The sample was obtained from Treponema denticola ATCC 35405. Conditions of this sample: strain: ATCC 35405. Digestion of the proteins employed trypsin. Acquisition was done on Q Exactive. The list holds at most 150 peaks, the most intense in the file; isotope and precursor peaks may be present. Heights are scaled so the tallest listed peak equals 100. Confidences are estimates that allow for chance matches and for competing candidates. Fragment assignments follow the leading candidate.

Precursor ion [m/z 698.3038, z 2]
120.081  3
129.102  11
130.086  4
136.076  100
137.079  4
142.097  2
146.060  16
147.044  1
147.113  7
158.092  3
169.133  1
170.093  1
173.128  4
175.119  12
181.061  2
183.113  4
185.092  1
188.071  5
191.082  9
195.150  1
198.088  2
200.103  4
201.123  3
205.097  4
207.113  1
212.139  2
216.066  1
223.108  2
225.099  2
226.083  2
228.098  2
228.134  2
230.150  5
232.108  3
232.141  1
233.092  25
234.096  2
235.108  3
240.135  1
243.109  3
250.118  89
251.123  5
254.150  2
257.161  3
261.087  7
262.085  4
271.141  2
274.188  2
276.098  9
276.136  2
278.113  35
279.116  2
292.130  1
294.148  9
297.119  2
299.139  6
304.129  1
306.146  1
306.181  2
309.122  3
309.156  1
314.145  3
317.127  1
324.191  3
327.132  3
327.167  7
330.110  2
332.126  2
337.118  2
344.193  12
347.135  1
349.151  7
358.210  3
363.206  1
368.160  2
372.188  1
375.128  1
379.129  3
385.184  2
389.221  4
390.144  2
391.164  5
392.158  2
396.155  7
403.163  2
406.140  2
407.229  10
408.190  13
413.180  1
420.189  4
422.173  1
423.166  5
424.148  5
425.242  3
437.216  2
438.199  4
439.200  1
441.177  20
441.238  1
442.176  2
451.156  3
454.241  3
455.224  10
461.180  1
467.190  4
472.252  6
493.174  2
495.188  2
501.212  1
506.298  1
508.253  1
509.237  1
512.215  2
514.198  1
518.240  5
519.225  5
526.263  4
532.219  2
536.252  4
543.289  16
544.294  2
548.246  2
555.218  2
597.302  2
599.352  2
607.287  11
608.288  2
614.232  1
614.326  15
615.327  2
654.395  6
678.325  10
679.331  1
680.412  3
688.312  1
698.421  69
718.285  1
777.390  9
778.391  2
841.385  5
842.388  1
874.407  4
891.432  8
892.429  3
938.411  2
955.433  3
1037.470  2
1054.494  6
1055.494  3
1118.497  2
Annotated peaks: y1+ 147.11; y2+ 294.15; y3+ 408.19; y4+ 536.25; y5+ 607.29; y6+ 678.33; y7+ 841.39; y8+ 955.43; y9+ 1118.50; b2+ 278.11; b3+ 441.18; b4+ 555.22; b5+ 718.29; y1-H2O+ 129.10; y1-NH3+ 130.09; y2-CH4SO+ 230.15; y2-H2O+ 276.14; y3-CH4SO+ 344.19; y3-NH3+ 391.16; y4-CH4SO+ 472.25; y4-H2O+ 518.24; y4-NH3+ 519.23; y5-CH4SO+ 543.29; y6-CH4SO+ 614.33; y7-CH4SO+ 777.39; y8-CH4SO+ 891.43; y8-NH3+ 938.41; y9-CH4SO+ 1054.49; b2-NH3+ 261.09; b3-H2O+ 423.17; b3-NH3+ 424.15; a2+ 250.12; a3+ 413.18; int(AQ) 200.10; int(YA-CO) 207.11; int(YA) 235.11; int(QN) 243.11; int(NM[Oxidation]) 262.09; int(AAQ) 271.14; int(YY-CO) 299.14; int(YAA) 306.15; int(AQN) 314.15; int(YY) 327.13; int(NYA) 349.15; int(AAQN) 385.18; int(QNM[Oxidation]) 390.14; int(NYAA) 420.19; int(AQNM[Oxidation]) 461.18; int(YNYA) 512.22; Imm-Y 136.08; Imm-Y isotope 137.08; a2+ isotope 251.12; b2+ isotope 279.12; b3+ isotope 442.18; y5-CH4SO+ isotope 544.29; y5+ isotope 608.29; y6-CH4SO+ isotope 615.33; y6+ isotope 679.33; y7-CH4SO+ isotope 778.39; y7+ isotope 842.39; y8-CH4SO+ isotope 892.43; y9-CH4SO+ isotope 1055.49
Proposed sequence: NYYNYAAQNM[Oxidation]K
Confidence: 0.99
Alternatives: nothing close
Mods: oxidation on M10 | Elemental formula: C61H86N16O20S | Monoisotopic mass: 1394.5925 Da | Intensity explained: 60% | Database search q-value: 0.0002 | Protein: Lipoprotein, putative (TDE_1584, Q73MC5) | Residues: 208-218 | Measured neutral mass: 1394.593 Da